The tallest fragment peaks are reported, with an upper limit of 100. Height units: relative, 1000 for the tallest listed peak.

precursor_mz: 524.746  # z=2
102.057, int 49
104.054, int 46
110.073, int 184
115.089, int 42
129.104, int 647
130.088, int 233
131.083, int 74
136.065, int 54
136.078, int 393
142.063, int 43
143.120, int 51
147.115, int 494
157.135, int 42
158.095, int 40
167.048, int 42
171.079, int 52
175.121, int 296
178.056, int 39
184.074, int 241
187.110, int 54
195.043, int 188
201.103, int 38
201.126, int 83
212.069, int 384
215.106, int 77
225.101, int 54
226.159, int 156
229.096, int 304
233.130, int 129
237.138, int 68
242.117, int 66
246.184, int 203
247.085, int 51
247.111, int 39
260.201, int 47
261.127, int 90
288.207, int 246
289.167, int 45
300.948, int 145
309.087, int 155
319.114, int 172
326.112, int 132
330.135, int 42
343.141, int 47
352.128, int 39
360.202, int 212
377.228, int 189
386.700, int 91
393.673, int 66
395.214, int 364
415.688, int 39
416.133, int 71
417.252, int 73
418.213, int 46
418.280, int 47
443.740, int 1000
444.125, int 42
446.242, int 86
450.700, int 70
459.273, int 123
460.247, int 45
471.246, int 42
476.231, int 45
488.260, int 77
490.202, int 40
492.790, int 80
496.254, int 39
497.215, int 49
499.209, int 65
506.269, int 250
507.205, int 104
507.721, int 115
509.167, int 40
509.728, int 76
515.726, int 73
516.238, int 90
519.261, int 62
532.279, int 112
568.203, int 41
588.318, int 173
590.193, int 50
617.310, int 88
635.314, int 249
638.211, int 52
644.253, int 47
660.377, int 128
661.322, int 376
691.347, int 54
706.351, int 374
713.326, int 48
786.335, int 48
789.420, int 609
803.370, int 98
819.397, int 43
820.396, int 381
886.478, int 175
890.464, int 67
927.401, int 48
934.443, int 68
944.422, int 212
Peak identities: 102.057 = Imm-E, 104.054 = Imm-M, 129.104 = y_1-18, 130.088 = y_1-17, 147.115 = y_1, 201.103 = a_2, 212.069 = b_2-17, 229.096 = b_2, 246.184 = y_2, 326.112 = b_3-17, 330.135 = internal AEE, 343.141 = b_3, 360.202 = y_3-17, 377.228 = y_3, 488.260 = y_4-18, 506.269 = y_4, 516.238 = parent-17^2, 617.310 = y_5-18, 635.314 = y_5, 706.351 = y_6, 803.370 = y_7-17, 820.396 = y_7, 934.443 = y_8
Best candidate: NNNAEEMVK
Assignment confidence: 99%
Molecular formula: C41H69N13O17S | Matched intensity: 35% | Bonds covered: 8 of 8 | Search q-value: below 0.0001 | Protein: Cysteine desulfurase (KII88_07440, A0AB35G131) | Residues: 86-94 | Taxon: Leuconostoc gelidum | Measured neutral mass: 1047.477 Da | Order taken from the database: none
Another precursor seems to contribute: YPKEDEIR (2+, m/z 525.27): 175.121 = y_1, 261.127 = b_2, 288.207 = y_2, 417.252 = y_3, 532.279 = y_4, 661.322 = y_5, 789.420 = y_6, 886.478 = y_7

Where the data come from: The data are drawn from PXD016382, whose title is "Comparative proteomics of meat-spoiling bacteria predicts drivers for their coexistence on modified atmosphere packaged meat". Experimental condition: material: bacterial cells; medium: meat simulation medium; time: exponential growth phase. Proteins were proteolysed with trypsin. The measurements used Q Exactive HF-X as the mass spectrometer and HCD for fragmentation.